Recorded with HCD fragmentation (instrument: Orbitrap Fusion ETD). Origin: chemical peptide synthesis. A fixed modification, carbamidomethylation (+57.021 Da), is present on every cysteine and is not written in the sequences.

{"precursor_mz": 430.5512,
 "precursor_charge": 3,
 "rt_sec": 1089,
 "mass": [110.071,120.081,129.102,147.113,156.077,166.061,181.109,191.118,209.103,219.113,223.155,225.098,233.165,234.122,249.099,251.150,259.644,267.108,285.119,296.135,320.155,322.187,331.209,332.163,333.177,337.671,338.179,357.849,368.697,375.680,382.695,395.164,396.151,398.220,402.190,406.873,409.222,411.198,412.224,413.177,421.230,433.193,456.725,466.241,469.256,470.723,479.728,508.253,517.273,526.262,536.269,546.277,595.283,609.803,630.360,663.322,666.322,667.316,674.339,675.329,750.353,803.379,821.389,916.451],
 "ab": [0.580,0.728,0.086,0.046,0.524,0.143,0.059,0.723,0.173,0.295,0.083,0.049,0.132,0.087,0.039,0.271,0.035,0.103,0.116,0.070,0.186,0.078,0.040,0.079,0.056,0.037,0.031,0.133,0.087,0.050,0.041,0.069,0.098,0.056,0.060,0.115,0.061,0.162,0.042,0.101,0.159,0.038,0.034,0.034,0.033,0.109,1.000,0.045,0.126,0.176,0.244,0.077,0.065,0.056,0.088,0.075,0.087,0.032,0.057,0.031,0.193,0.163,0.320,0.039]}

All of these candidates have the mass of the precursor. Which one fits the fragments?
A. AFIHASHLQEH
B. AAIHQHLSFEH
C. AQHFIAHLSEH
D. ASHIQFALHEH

A (AFIHASHLQEH).

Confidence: confident, 99%
Matched peaks:
immonium H: 110.07
immonium F: 120.08
y1: 156.08
int. HA-CO: 181.11
a2: 191.12
int. HA: 209.10
b2: 219.11
int. IH-CO: 223.16
int. SH: 225.10
int. IH: 251.15
y2-H2O: 267.11
y2: 285.12
int. HAS: 296.14
y8+++: 320.16
int. IHA: 322.19
y5++: 332.16
int. SHL: 338.18
y9+++: 357.85
y6++: 375.68
b7++: 382.70
y3-H2O: 395.16
y3-NH3: 396.15
int. FIH: 398.22
y7-H2O++: 402.19
y10+++: 406.87
int. IHAS: 409.22
y7++: 411.20
y3: 413.18
int. HASH: 433.19
int. SHLQ: 466.24
b4: 469.26
y8-H2O++: 470.72
y8++: 479.73
y4-H2O: 508.25
y4: 526.26
y9++: 536.27
y10++: 609.80
y5: 663.32
y6: 750.35
y7-H2O: 803.38
y7: 821.39